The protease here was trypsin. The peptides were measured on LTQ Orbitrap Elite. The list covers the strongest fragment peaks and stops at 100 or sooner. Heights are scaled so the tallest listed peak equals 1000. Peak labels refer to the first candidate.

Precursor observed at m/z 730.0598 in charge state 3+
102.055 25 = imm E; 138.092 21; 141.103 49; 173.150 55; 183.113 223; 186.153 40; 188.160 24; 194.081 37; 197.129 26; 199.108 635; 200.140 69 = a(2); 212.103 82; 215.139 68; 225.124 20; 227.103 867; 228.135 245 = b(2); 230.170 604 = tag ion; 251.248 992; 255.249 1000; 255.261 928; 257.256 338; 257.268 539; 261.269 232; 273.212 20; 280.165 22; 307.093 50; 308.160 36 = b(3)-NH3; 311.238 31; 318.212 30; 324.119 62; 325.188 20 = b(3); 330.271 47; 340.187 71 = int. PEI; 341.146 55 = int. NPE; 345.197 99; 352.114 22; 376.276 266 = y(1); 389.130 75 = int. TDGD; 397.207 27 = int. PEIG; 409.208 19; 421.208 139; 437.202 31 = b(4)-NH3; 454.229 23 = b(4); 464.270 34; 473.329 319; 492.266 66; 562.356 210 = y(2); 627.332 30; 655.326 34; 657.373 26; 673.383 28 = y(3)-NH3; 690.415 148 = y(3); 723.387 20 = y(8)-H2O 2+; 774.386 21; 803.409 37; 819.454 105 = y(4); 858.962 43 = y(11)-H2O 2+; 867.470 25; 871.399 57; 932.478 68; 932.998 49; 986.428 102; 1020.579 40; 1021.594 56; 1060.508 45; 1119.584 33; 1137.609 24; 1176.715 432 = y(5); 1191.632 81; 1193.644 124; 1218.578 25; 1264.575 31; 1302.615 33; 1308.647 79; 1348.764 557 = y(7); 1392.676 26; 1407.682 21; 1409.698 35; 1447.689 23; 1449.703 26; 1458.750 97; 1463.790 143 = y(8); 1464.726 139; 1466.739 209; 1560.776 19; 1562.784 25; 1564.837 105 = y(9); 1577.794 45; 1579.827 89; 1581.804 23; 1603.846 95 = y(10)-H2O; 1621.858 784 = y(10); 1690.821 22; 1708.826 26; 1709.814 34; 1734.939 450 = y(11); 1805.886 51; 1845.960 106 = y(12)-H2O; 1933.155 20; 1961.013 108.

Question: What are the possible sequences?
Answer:
1. LNPEIGTDGDK[+229.1629]EQWK[+229.1629] (high, 99%)

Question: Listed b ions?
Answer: b2, b3 and b4.